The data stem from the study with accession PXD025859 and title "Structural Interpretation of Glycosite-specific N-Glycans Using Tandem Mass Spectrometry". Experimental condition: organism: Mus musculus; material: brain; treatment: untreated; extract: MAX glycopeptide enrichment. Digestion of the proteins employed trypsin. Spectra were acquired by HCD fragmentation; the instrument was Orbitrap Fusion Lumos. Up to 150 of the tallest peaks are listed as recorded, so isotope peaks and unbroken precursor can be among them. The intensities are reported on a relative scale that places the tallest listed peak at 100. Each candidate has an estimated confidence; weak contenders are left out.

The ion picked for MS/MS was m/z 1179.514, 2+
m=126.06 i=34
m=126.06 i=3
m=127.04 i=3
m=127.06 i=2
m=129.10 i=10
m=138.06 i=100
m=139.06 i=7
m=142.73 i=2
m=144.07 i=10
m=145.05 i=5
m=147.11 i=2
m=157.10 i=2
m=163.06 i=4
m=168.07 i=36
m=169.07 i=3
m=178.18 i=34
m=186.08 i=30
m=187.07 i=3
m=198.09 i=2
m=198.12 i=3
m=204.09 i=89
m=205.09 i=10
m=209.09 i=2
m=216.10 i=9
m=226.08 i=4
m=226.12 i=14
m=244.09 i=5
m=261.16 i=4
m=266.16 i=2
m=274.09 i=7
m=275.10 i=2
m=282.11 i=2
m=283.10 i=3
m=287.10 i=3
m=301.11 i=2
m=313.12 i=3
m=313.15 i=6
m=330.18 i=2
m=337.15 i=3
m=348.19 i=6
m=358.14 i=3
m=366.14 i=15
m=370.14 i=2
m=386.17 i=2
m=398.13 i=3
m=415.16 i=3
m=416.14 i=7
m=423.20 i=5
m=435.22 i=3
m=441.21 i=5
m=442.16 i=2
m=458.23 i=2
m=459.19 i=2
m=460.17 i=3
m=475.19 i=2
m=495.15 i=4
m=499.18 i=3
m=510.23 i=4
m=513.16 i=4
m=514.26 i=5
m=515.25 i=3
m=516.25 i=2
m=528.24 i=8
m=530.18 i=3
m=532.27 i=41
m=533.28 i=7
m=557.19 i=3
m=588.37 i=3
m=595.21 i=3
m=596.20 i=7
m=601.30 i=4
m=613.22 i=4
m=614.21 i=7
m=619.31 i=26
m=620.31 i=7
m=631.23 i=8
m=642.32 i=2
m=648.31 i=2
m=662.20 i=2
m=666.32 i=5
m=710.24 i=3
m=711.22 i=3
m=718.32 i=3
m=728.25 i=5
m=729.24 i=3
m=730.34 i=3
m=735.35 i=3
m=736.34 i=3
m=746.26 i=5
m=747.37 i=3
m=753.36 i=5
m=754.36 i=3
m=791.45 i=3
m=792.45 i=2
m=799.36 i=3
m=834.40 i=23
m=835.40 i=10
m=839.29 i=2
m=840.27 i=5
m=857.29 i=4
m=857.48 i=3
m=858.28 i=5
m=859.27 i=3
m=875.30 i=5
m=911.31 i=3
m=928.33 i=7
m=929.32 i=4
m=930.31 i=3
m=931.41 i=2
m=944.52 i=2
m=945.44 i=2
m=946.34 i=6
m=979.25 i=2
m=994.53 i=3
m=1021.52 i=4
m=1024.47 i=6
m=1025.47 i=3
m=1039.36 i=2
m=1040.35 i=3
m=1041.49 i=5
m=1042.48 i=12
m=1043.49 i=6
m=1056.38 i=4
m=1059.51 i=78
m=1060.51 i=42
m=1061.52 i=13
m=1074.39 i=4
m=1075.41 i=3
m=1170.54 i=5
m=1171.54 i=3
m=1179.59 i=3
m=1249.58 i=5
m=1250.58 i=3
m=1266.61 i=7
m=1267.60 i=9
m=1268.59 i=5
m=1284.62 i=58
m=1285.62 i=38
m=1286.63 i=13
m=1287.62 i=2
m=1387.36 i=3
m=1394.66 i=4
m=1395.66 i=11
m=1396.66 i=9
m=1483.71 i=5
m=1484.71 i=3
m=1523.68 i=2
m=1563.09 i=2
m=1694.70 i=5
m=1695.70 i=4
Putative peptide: DGGGENTDEAQPQPQSQSPSSNK (99%)
Theoretical neutral mass: 2357.0004 Da; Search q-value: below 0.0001; Source protein: Serine/threonine-protein phosphatase 2A 56 kDa regulatory subunit (Ppp2r5d, Q7TNL5); Protein positions: 28-50; Measured neutral mass: 2357.013 Da
Interpreted peaks:
* 129.10 = y1-H2O
* 147.11 = y1
* 187.07 = int. GE
* 198.09 = int. NT-H2O
* 198.12 = int. QP-CO
* 216.10 = int. NT
* 226.08 = int. EN-H2O
* 226.12 = int. QP
* 244.09 = int. EN
* 261.16 = y2
* 283.10 = int. GEN-H2O
* 287.10 = b4
* 301.11 = int. GEN
* 313.15 = int. PQS
* 330.18 = y3-H2O
* 348.19 = y3
* 358.14 = int. GGEN
* 386.17 = int. PSSN
* 398.13 = b5-H2O
* 416.14 = b5
* 435.22 = y4
* 441.21 = int. QPQS
* 460.17 = int. ENTD
* 513.16 = b6-NH3
* 514.26 = y5-H2O
* 515.25 = y5-NH3
* 528.24 = int. PQSQS
* 530.18 = b6
* 532.27 = y5
* 533.28 = y5 isotope
* 601.30 = y6-H2O
* 613.22 = b7-H2O
* 614.21 = b7-NH3
* 619.31 = y6
* 620.31 = y6 isotope
* 631.23 = b7
* 666.32 = int. PQPQSQ
* 728.25 = b8-H2O
* 729.24 = b8-NH3
* 730.34 = y7-NH3
* 746.26 = b8
* 747.37 = y7
* 834.40 = y8
* 835.40 = y8 isotope
* 857.29 = b9-H2O
* 858.28 = b9-NH3
* 875.30 = b9
* 928.33 = b10-H2O
* 929.32 = b10-NH3
* 946.34 = b10
* 1041.49 = y10-H2O
* 1042.48 = y10-NH3
* 1043.49 = y10-NH3 isotope
* 1056.38 = b11-H2O
* 1059.51 = y10
* 1060.51 = y10 isotope
* 1061.52 = y10 2nd isotope
* 1074.39 = b11
* 1170.54 = y11-NH3
* 1171.54 = y11-NH3 isotope
* 1266.61 = y12-H2O
* 1267.60 = y12-NH3
* 1268.59 = y12-NH3 isotope
* 1284.62 = y12
* 1285.62 = y12 isotope
* 1286.63 = y12 2nd isotope
* 1394.66 = y13-H2O
* 1395.66 = y13-NH3
* 1396.66 = y13-NH3 isotope
* 1483.71 = y14
* 1484.71 = y14 isotope